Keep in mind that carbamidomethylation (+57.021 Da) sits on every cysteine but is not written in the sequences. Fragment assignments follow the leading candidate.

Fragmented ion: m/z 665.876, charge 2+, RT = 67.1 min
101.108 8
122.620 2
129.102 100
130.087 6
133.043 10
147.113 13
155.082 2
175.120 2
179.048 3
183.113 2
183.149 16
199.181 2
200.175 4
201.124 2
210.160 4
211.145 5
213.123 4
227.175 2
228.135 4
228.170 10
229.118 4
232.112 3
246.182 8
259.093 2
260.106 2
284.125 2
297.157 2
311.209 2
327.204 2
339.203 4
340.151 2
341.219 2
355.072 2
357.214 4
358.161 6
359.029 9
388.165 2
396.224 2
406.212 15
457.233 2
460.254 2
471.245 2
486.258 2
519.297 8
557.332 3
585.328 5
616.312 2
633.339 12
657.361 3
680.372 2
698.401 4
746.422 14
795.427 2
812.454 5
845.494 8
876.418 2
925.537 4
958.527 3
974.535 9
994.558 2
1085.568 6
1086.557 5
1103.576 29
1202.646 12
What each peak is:
147.113 → y1
246.182 → y2
406.212 → y3
519.297 → y4
633.339 → y5
746.422 → y6
845.494 → y7
974.535 → y8
1103.576 → y9
1202.646 → y10
228.170 → b2
357.214 → b3
486.258 → b4
585.328 → b5
812.454 → b7
925.537 → b8
1085.568 → b9
129.102 → y1-H2O
130.087 → y1-NH3
616.312 → y5-NH3
1086.557 → y9-NH3
210.160 → b2-H2O
211.145 → b2-NH3
339.203 → b3-H2O
795.427 → b7-NH3
101.108 → a1
200.175 → a2
557.332 → a5
657.361 → prec-NH3(2+)
201.124 → internal-VE-CO
228.135 → internal-LN
229.118 → internal-VE
232.112 → internal-CV-CO
259.093 → internal-EE
260.106 → internal-CV
327.204 → internal-VLN
340.151 → internal-VEE-H2O
341.219 → internal-LNL
358.161 → internal-VEE
388.165 → internal-NLC
457.233 → internal-VEEV
471.245 → internal-EEVL
133.043 → immonium C(cam)
Proposed peptides:
1) KVEEVLNLCVK: very high
Modifications: only the fixed ones; Elemental formula: C58H103N15O18S; Protein: phosphopyruvate hydratase (CHLRE_12g513200v5, A8JH98); Taxon: Chlamydomonas reinhardtii; Measured neutral mass: 1329.737 Da; Order taken from the database: none

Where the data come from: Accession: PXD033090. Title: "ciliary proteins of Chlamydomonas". This sample is of Chlamydomonas reinhardtii origin. The sample: strain: 21gr (CC-1690, mt+); genotype: wild type; material: cilia. Protein digestion was performed with trypsin. Mass spectrometer Q Exactive HF, fragmentation HCD.